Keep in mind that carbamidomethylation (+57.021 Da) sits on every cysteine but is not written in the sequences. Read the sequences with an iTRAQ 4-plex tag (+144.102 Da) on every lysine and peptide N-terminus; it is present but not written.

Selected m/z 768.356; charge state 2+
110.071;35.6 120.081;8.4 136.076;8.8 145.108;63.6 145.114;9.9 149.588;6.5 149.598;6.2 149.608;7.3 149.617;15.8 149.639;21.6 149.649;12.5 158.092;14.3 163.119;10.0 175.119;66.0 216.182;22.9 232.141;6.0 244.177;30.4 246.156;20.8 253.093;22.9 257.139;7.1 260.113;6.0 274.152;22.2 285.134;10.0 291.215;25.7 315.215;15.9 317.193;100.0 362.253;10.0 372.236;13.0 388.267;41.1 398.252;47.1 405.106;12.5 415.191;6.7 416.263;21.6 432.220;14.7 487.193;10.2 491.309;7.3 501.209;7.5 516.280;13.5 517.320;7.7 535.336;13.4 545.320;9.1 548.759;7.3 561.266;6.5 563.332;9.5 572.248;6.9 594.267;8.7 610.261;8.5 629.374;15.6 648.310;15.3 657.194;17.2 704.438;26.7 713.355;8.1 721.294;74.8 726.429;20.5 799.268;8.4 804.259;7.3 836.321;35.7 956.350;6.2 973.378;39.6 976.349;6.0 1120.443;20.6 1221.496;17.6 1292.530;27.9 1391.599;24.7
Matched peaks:
y1+ +R 175.119
y2+ +A 246.156
y3+ +A 317.193
y4+ +D 432.220
y5+ +E 561.266
y6+ +C 721.294
y7+ +D 836.321
y8+ +H 973.378
y8++ 487.193
y9+ +F 1120.443
y10+ +T 1221.496
y11+ +A 1292.530
b1+ +V 244.177
b2+ +A 315.215
b3+ +T 416.263
b4+ +F 563.332
b9++ 610.261
y1-NH3+ 158.092
y4-NH3+ 415.191
y8-NH3+ 956.350
b3-H2O+ 398.252
b4-H2O+ 545.320
a1+ 216.182
a3+ 388.267
a4+ 535.336
HD internal 253.093
FH-CO internal 257.139
FH internal 285.134
DCE internal 405.106
TFHD internal 501.209
imm(H) 110.071
imm(F) 120.081
cleaved tag 145.108
Best match: VATFHDCEDAAR
P(correct): 0.99
Mods: only the fixed ones
Chemical formula: C61[13C]3H98N19[15N]O22S
Theoretical neutral mass: 1534.6956 Da
Share of listed intensity explained: 69%
Bonds covered: 11 of 11
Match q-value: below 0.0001
Protein: Dolichol-phosphate mannosyltransferase subunit 3 (Dpm3, Q9D1Q4)
Location: 61-72
Species: Mus musculus

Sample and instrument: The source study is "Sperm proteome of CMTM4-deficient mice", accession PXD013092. Sample: Mus musculus. Experimental condition: material: sperm; itraq mix: Cmtm4 knockout and wild type. Enzyme used for proteolysis: trypsin. Source instrument: Q Exactive.